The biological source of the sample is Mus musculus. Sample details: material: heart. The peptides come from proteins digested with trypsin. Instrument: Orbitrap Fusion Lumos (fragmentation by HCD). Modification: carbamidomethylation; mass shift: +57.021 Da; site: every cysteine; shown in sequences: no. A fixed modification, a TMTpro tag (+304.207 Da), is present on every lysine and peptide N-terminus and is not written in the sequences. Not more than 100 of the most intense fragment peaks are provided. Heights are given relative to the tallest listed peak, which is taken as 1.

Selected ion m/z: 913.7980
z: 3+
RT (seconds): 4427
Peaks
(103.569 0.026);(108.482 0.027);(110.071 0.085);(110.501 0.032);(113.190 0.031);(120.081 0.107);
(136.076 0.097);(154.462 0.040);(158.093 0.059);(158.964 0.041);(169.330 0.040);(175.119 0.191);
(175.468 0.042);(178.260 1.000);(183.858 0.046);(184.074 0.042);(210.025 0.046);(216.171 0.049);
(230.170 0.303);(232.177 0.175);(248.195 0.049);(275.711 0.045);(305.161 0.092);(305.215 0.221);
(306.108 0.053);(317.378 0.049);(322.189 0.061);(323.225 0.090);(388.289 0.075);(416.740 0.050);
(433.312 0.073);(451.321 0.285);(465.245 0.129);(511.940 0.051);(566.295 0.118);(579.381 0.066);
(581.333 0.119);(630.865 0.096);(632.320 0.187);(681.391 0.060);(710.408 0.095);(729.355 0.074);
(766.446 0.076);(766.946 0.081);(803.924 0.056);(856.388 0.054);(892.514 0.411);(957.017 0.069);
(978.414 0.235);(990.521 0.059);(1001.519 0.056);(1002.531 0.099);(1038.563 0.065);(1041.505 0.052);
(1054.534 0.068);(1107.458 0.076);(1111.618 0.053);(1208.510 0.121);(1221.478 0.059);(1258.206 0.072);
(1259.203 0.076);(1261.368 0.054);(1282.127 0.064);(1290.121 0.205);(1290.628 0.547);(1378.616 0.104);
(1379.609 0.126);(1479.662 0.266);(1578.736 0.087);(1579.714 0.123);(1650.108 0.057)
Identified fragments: imm. F at 120.08; imm. Y at 136.08; y1-NH3 at 158.09; y1 at 175.12; y2-NH3 at 305.16; whole tag at 305.22; y2 at 322.19; b1 at 465.25; b2 at 566.30; b4 2+ at 581.33; b5 2+ at 630.87; y4 at 632.32; b6 2+ at 681.39; b3 at 729.36; b8 2+ at 766.45; b8 2+ 13C at 766.95; y7 at 978.41; b13 2+ at 1054.53; y8 at 1107.46; y9 at 1208.51; y11 at 1378.62; y11 13C at 1379.61; y12 at 1479.66; y13 at 1578.74
Possible sequences:
#1 CTYKVTGLTEGCEYFFR [99%]
Chemical formula: C111[13C]14H189N25[15N]4O35S2
Monoisotopic mass: 2738.3693 Da
Precursor mass error: +1.0 ppm
Backbone bonds with an ion: 12 of 16
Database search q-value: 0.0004
Protein's organism: Mus musculus
Residues whose order the peaks leave open: G7-L8, G11-E13, Y14-F15